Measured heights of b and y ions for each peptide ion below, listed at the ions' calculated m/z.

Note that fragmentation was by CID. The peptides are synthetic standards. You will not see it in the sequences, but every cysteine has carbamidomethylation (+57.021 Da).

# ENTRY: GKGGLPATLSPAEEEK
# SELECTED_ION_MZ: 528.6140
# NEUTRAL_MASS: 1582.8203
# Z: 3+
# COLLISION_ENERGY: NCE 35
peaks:
186.124,3 "b2"
276.155,4 "y2"
291.174,1 "b7²⁺"
341.698,6 "b8²⁺"
351.669,44 "y6²⁺"
395.185,34 "y7²⁺"
398.240,35 "b9²⁺"
405.198,2 "y3"
413.251,18 "b5"
441.756,54 "b10²⁺"
451.727,15 "y8²⁺"
490.282,2 "b11²⁺"
502.251,9 "y9²⁺"
510.303,2 "b6"
534.241,1 "y4"
581.341,9 "b7"
586.296,4 "y11²⁺"
590.322,2 "b13²⁺"
605.278,5 "y5"
654.843,2 "b14²⁺"
682.388,14 "b8"
699.859,1 "y14²⁺"
702.330,100 "y6"
719.365,6 "b15²⁺"
789.362,57 "y7"
795.472,14 "b9"
882.504,12 "b10"
902.447,5 "y8"
//

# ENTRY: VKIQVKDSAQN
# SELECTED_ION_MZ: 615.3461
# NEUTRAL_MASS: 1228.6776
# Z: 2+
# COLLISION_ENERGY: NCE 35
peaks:
228.171,25 "b2"
261.119,6 "y2"
341.255,21 "b3"
381.193,3 "y7²⁺"
419.188,8 "y4"
445.222,3 "y8²⁺"
469.313,15 "b4"
485.290,8 "b9²⁺"
501.764,11 "y9²⁺"
534.215,12 "y5"
549.319,70 "b10²⁺"
565.812,52 "y10²⁺"
568.382,47 "b5"
662.310,45 "y6"
696.477,16 "b6"
761.379,39 "y7"
811.504,17 "b7"
889.437,49 "y8"
898.536,10 "b8"
969.573,35 "b9"
1002.521,100 "y9"
1097.631,15 "b10"
//

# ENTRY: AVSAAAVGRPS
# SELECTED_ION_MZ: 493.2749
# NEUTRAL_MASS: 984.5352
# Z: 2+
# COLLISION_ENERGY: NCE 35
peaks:
171.113,1 "b2"
203.103,43 "y2"
329.182,1 "b4"
359.204,11 "y3"
392.227,15 "b9²⁺"
400.219,8 "b5"
408.222,3 "y9²⁺"
416.225,45 "y4"
440.754,3 "b10²⁺"
471.256,13 "b6"
515.294,16 "y5"
570.325,33 "b7"
586.331,13 "y6"
627.346,9 "b8"
657.368,5 "y7"
728.405,1 "y8"
783.447,100 "b9"
815.437,6 "y9"
//

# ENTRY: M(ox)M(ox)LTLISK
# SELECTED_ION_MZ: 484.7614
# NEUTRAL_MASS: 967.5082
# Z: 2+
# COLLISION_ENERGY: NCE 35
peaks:
147.113,5 "y1"
230.660,10 "y4²⁺"
234.145,48 "y2"
295.078,40 "b2"
337.726,5 "y6²⁺"
347.229,25 "y3"
408.162,18 "b3"
411.244,12 "y7²⁺"
460.313,22 "y4"
509.210,10 "b4"
561.361,92 "y5"
622.294,10 "b5"
674.445,100 "y6"
735.378,30 "b6"
821.480,10 "y7"
822.410,12 "b7"
//

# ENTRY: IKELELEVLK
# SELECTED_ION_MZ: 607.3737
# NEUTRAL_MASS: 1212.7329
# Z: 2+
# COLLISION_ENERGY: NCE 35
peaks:
242.186,14 "b2"
260.197,3 "y2"
359.265,5 "y3"
371.229,12 "b3"
484.313,4 "b4"
488.308,5 "y4"
550.832,54 "y9²⁺"
601.392,8 "y5"
613.356,2 "b5"
726.440,4 "b6"
730.435,17 "y6"
843.519,33 "y7"
855.482,5 "b7"
954.551,15 "b8"
972.561,100 "y8"
1067.635,9 "b9"
1100.656,1 "y9"
//

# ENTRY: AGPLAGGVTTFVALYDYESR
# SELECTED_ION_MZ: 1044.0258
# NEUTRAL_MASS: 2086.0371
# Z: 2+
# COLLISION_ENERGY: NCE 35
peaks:
391.194,2 "y3"
410.240,6 "b5"
467.261,12 "b6"
524.283,6 "b7"
554.257,21 "y4"
623.351,33 "b8"
631.806,3 "y10²⁺"
669.284,39 "y5"
682.330,5 "y11²⁺"
724.399,8 "b9"
782.388,6 "y13²⁺"
810.899,2 "y14²⁺"
825.446,9 "b10"
832.347,70 "y6"
839.410,4 "y15²⁺"
945.431,60 "y7"
972.515,16 "b11"
979.997,53 "y18²⁺"
1008.507,2 "y19²⁺"
1016.468,87 "y8"
1071.583,17 "b12"
1115.537,59 "y9"
1142.620,37 "b13"
1255.704,43 "b14"
1262.605,46 "y10"
1363.653,29 "y11"
1418.768,14 "b15"
1464.701,100 "y12"
1533.795,19 "b16"
1563.769,18 "y13"
1620.790,37 "y14"
1677.812,57 "y15"
1696.858,5 "b17"
1748.849,12 "y16"
1825.901,8 "b18"
1912.933,7 "b19"
//

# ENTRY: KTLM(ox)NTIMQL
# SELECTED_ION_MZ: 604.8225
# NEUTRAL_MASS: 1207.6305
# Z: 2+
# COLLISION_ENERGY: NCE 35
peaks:
260.160,48 "y2"
343.234,3 "b3"
391.201,33 "y3"
409.726,9 "b7²⁺"
475.246,30 "b8²⁺"
490.269,15 "b4"
504.285,9 "y4"
539.275,100 "b9²⁺"
705.360,12 "b6"
719.376,6 "y6"
818.444,94 "b7"
866.411,3 "y7"
949.485,82 "b8"
979.495,3 "y8"
1077.543,9 "b9"
//

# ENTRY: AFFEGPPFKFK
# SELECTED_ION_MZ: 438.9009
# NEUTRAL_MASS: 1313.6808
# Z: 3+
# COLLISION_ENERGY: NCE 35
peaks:
219.113,12 "b2"
410.739,4 "y7²⁺"
548.795,100 "y9²⁺"
622.329,6 "y10²⁺"
//

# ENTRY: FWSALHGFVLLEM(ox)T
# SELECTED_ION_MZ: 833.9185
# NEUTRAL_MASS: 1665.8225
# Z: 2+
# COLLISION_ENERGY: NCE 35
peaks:
267.101,12 "y2"
334.155,4 "b2"
396.144,24 "y3"
421.187,1 "b3"
492.224,4 "b4"
509.228,27 "y4"
579.808,2 "b10²⁺"
588.310,2 "y10²⁺"
605.308,5 "b5"
622.312,43 "y5"
636.350,3 "b11²⁺"
667.345,4 "y12²⁺"
700.872,20 "b12²⁺"
721.380,21 "y6"
742.367,15 "b6"
760.384,23 "y13²⁺"
774.389,100 "b13²⁺"
799.389,6 "b7"
868.448,2 "y7"
925.470,5 "y8"
946.457,25 "b8"
1045.525,100 "b9"
1062.529,5 "y9"
1158.609,96 "b10"
1175.613,4 "y10"
1246.650,3 "y11"
1271.693,93 "b11"
1333.682,11 "y12"
1400.736,45 "b12"
//

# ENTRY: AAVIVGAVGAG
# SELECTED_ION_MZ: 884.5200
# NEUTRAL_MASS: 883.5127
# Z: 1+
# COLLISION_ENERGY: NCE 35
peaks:
431.225,2 "y6"
454.302,2 "b5"
511.324,3 "b6"
530.293,3 "y7"
582.361,24 "b7"
643.377,1 "y8"
681.429,59 "b8"
738.451,33 "b9"
809.488,100 "b10"
//